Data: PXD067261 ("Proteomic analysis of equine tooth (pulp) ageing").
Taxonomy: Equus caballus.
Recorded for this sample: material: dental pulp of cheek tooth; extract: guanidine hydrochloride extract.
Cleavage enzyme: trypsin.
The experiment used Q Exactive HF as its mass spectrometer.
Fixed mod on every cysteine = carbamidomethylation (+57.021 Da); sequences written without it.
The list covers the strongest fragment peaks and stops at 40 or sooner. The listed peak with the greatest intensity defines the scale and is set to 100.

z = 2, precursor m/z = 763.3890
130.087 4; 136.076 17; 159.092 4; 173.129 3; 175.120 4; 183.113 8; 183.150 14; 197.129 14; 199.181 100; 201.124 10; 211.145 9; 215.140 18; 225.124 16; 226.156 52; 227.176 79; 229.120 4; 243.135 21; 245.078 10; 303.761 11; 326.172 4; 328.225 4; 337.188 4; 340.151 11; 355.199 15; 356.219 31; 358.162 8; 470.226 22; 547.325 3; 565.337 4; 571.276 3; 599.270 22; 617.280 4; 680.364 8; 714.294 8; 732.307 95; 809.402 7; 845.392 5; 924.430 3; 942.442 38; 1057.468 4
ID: LLELDPLPKEDED (99%)
Modified residues: none
Precursor mass error: +4.9 ppm
Bond coverage: 6 of 12
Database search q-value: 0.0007
Residues whose order the peaks leave open: P8-D13
Peak labels: 199.181 -> a2 | 732.307 -> y6 | 227.176 -> b2 | 226.156 -> internal PK | 942.442 -> y8 | 356.219 -> b3 | 599.270 -> internal PKEDE | 470.226 -> internal PKED | 243.135 -> internal LE | 215.140 -> internal LE-CO | 225.124 -> internal LE-H2O | 355.199 -> internal PKE | 183.150 -> internal PL-CO | 340.151 -> internal ELD-H2O | 245.078 -> y2-H2O | 201.124 -> internal LD-CO | 211.145 -> internal PL | 680.364 -> internal PLPKED | 714.294 -> y6-H2O | 358.162 -> internal ELD | 845.392 -> y7 | 326.172 -> internal LDP | 1057.468 -> y9 | 337.188 -> internal PKE-H2O | 565.337 -> internal PLPKE | 229.120 -> internal LD | 328.225 -> a3 | 924.430 -> y8-H2O